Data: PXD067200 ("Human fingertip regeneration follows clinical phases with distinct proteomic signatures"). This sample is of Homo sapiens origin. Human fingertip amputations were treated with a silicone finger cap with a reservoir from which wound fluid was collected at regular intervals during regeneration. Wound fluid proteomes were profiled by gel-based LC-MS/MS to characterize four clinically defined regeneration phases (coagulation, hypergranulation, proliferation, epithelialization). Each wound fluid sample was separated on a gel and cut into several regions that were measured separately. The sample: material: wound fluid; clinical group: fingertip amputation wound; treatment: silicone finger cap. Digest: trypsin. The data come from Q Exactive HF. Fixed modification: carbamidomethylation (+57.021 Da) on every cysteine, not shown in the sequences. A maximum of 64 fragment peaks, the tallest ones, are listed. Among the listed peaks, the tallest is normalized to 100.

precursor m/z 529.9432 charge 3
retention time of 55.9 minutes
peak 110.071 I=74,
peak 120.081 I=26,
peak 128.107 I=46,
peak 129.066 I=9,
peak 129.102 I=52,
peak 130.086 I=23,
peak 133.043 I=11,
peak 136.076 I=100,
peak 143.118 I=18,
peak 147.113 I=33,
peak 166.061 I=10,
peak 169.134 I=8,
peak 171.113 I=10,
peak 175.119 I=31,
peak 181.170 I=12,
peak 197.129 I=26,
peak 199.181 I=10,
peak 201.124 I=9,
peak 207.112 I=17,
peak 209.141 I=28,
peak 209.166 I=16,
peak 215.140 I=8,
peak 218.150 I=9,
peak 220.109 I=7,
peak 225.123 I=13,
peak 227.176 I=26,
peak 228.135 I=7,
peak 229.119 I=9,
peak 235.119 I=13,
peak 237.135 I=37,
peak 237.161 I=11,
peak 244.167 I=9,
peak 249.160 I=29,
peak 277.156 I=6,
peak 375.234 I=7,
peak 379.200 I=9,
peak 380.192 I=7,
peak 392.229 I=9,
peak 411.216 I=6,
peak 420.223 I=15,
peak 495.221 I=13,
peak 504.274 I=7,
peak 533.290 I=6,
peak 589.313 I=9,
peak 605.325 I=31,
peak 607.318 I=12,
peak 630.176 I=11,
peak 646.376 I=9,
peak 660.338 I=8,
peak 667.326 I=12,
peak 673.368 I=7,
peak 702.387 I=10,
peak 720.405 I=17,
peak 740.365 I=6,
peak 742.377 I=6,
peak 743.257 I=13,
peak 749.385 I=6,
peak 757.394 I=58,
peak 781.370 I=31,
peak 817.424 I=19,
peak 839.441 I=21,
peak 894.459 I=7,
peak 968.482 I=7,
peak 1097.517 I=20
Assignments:
y1 175.119
y3 375.234
y4 504.274
y5 605.325
y6 742.377
y7 839.441
y7(2+) 420.223
y8 968.482
y9 1097.517
y11(2+) 667.326
b3 392.229
b6 749.385
y7-H2O(2+) 411.216
b2-H2O 237.161
a1 128.107
a2 227.176
internal-HVEE 495.221
Imm-H 110.071
ID: (ac)-LVHVEEPHTETVR
Probability: 0.70
Also possible: none found
Measured neutral mass: 1586.808 Da